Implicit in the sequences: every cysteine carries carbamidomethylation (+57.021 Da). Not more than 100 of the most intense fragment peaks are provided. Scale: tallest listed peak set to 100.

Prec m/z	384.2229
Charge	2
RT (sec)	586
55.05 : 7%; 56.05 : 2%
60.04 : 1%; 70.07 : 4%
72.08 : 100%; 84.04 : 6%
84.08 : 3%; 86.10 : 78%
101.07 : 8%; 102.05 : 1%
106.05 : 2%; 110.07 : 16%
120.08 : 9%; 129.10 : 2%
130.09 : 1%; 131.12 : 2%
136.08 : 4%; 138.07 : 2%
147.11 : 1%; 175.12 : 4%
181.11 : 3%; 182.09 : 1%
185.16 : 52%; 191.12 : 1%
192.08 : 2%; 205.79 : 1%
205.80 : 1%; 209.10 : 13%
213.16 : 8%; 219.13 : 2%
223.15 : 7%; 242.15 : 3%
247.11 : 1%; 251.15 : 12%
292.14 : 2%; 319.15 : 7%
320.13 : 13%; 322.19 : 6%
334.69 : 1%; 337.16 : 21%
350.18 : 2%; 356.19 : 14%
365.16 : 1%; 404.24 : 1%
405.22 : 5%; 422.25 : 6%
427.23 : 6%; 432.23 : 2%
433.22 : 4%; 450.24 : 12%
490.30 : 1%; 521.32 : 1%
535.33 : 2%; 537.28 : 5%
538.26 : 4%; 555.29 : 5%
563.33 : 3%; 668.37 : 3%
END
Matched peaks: y1+ +S at 106.05 | y2+ +I at 219.13 | y3+ +H at 356.19 | y4+ +A at 427.23 | y5+ +Q at 555.29 | y6+ +L at 668.37 | y6++ at 334.69 | b2+ +VL at 213.16 | y5-H2O+ at 537.28 | y5-NH3+ at 538.26 | a2+ at 185.16 | internal AH-CO at 181.11 | internal AH at 209.10 | internal HI-CO at 223.15 | internal LQ at 242.15 | internal HI at 251.15 | internal AHI at 322.19 | internal QAH at 337.16 | internal LQAH at 450.24 | Imm-S at 60.04 | Imm-V at 72.08 | Imm-Q-NH3 at 84.04 | Imm-L/I at 86.10 | Imm-Q at 101.07 | Imm-H at 110.07
Candidates, best first:
1. VLQAHIS, strong
Formula: C34H58N10O10
Theoretical neutral mass: 766.4337 Da
Explained intensity: 79%
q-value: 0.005
Protein match: Keratin, type II cuticular Hb5 (Krt85, Q9Z2T6)
Protein positions: 266-272
Protein's organism: Mus musculus
Observed mass: 766.431 Da
Specificity: one end was not made by the enzyme
Order not fixed by the main ion series: none

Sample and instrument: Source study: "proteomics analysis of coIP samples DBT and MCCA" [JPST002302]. The sample was sourced from Mus musculus. The sample: genotype: wild type; treatment: anti-MCCA antibody pull-down. Digest: trypsin. Setup: Q Exactive, HCD.